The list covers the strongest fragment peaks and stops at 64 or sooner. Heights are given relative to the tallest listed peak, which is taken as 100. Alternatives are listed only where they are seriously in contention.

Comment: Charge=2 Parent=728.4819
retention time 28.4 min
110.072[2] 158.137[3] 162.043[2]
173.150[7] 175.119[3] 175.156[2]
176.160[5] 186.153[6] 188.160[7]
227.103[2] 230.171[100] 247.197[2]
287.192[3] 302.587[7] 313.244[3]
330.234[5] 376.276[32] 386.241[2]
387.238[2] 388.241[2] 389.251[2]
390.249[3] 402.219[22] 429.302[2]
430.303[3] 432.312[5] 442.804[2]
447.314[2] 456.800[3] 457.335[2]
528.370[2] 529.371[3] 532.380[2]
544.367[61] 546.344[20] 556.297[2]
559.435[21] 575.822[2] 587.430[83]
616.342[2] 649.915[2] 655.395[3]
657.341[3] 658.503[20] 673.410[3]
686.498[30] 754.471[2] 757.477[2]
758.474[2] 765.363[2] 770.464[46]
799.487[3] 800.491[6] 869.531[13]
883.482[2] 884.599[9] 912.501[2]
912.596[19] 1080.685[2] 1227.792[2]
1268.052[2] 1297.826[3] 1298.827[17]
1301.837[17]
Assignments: 376.276 [y1], 447.314 [y2], 544.367 [y3], 673.410 [y4], 770.464 [y5], 869.531 [y6], 587.430 [b1], 686.498 [b2], 912.596 [b4], 456.800 [b4(2+)], 1080.685 [b6], 429.302 [y2-H2O], 655.395 [y4-H2O], 559.435 [a1], 658.503 [a2], 884.599 [a4], 227.103 [internal PE], 230.171 [whole tag]
Proposed peptides: {"[TMT6plex]-K[TMT6plex]VPEPAK[TMT6plex]": "99%"}
PTMs: a TMT 6/10/11-plex tag on the N-terminus, a TMT 6/10/11-plex tag on K1 and a TMT 6/10/11-plex tag on K7; Formula: C59[13C]12H121N12[15N]3O16; Calculated mass: 1454.9429 Da; Intensity explained: 69%; Protein: Titin (Ttn, A2ASS6); Location: 12790-12796

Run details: Sample from Mus musculus. Experimental condition: material: skeletal muscle. For digestion, trypsin was used. Instrument | Q Exactive HF.